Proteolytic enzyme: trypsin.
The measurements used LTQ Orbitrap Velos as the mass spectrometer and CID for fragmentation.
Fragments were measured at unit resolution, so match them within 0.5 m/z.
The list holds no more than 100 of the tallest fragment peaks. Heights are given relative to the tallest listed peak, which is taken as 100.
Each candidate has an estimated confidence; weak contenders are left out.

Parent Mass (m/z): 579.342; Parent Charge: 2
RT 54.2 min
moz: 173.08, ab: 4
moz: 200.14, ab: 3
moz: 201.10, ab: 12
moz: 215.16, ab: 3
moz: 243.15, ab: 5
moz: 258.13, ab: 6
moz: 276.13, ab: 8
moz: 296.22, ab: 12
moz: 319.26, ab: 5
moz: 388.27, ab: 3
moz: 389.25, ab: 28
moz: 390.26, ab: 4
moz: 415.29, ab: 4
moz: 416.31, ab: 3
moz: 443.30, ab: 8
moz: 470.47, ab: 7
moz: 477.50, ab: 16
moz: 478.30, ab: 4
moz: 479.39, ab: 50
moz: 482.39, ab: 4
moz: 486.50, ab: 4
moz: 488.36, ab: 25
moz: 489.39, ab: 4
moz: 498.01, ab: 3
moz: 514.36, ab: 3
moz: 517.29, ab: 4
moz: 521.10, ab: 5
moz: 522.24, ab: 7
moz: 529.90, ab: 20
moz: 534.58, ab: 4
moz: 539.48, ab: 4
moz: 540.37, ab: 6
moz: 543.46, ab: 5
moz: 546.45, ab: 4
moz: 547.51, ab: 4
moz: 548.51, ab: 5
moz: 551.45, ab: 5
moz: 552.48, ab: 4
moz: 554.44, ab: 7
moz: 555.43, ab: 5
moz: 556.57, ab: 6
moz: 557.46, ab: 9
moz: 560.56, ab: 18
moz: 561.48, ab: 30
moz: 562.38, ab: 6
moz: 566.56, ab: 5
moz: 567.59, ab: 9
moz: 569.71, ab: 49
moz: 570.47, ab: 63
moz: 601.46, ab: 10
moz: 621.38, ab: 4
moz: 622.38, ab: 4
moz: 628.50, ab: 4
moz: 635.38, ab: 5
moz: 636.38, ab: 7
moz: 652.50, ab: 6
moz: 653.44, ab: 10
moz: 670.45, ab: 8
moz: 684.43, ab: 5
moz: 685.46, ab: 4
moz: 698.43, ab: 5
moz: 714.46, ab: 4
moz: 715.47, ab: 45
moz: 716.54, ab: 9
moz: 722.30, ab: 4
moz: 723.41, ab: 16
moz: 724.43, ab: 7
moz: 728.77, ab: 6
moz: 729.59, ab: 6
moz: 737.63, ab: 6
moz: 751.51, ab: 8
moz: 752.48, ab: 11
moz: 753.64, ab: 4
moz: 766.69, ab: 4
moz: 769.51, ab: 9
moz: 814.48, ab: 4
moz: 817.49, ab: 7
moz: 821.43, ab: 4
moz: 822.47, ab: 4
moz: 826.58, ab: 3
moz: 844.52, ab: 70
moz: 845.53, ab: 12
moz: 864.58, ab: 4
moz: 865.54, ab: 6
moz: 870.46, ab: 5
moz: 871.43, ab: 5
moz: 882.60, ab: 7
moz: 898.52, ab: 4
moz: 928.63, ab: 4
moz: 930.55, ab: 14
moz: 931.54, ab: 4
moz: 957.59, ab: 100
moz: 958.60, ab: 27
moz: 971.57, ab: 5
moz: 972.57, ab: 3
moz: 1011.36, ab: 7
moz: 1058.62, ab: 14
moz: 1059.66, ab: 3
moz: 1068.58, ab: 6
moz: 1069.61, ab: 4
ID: VTIENLVIEK 99%
Modifications: none | Formula: C52H92N12O17 | Theoretical neutral mass: 1156.6703 Da | Bond coverage: 8 of 9 | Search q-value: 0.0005
Peak annotations:
* 173.08 = a2
* 201.10 = b2
* 276.13 = y2
* 296.22 = b3-H2O
* 389.25 = y3
* 390.26 = y3+i
* 415.29 = a4
* 443.30 = b4
* 479.39 = y8(2+)
* 488.36 = y4
* 489.39 = y4+i
* 529.90 = y9(2+)
* 540.37 = b5-NH3
* 557.46 = b5
* 570.47 = precursor-H2O(2+)
* 601.46 = y5
* 652.50 = b6-H2O
* 653.44 = b6-NH3
* 670.45 = b6
* 698.43 = y6-NH3
* 715.47 = y6
* 716.54 = y6+i
* 751.51 = b7-H2O
* 752.48 = b7-NH3
* 753.64 = b7-NH3+i
* 769.51 = b7
* 826.58 = y7-H2O
* 844.52 = y7
* 845.53 = y7+i
* 864.58 = b8-H2O
* 865.54 = b8-NH3
* 882.60 = b8
* 957.59 = y8
* 958.60 = y8+i
* 1058.62 = y9
* 1059.66 = y9+i